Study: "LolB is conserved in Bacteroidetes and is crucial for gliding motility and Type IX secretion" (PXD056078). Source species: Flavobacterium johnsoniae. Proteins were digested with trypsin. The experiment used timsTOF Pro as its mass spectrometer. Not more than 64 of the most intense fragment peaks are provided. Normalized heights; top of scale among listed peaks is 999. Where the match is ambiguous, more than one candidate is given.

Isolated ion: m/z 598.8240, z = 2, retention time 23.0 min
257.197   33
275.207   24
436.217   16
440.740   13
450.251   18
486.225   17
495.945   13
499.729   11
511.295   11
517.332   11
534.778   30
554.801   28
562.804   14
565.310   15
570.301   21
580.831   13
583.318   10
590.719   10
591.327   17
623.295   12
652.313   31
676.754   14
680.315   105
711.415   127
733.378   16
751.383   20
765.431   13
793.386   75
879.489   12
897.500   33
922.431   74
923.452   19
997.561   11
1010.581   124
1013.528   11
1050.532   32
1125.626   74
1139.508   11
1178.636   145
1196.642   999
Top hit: ADLWH(cam)IEKK [90%]
PTMs: carbamidomethylation on H5
Molecular formula: C55H85N15O15
Calculated mass: 1195.6350 Da
Error: -1.3 ppm
Explained intensity: 79%
Residues whose order the peaks leave open: none
Identified fragments: 1196.642 p; 711.415 y5; 1010.581 y7; 680.315 b5; 793.386 b6; 922.431 b7; 1125.626 y8; 257.197 y2-H2O; 897.500 y6; 1050.532 b8; 554.801 y8-NH3^2+; 275.207 y2; 486.225 b4; 565.310 internal H(cam)IEK; 440.740 y6-NH3^2+; 879.489 y6-H2O; 623.295 internal WH(cam)IE; 517.332 y4